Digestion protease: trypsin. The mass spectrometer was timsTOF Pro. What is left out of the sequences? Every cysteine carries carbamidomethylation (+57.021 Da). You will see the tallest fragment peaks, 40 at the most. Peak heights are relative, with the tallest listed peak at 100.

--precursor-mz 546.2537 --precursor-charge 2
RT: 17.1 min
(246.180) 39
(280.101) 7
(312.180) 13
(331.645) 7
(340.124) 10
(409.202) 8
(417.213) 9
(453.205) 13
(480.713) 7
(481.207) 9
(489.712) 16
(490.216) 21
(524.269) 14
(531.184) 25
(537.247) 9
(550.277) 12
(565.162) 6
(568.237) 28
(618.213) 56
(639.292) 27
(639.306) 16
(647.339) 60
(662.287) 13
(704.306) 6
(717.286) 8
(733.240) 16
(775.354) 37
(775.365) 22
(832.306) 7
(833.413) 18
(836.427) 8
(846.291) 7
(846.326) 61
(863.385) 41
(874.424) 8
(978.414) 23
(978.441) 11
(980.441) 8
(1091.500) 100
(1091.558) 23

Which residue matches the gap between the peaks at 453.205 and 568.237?
The gap amounts to 115.032; the matching residue is aspartate (D) at residue mass 115.027.

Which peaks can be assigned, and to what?
246.180 (y2), 524.269 (y4), 639.292 (y5), 863.385 (y7), 978.414 (y8), 489.712 (y8++), 453.205 (b4), 568.237 (b5), 846.326 (b7), 480.713 (y8-H2O++), 481.207 (y8-NH3++), 537.247 (prec-H2O++), 1091.500 (prec), 340.124 (internal DSH), 531.184 (internal HDYD)

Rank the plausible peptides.
#1 IDSHDYDVK - confident

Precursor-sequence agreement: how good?
Expected m/z 546.2538; deviation -0.2 ppm.

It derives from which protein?
Translation initiation factor IF-3 (infC, B8H312), residues 99 to 107.

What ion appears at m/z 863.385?
The ion y7 gives the peak at m/z 863.385; it corresponds to the last 7 residues (SHDYDVK), charge 1+.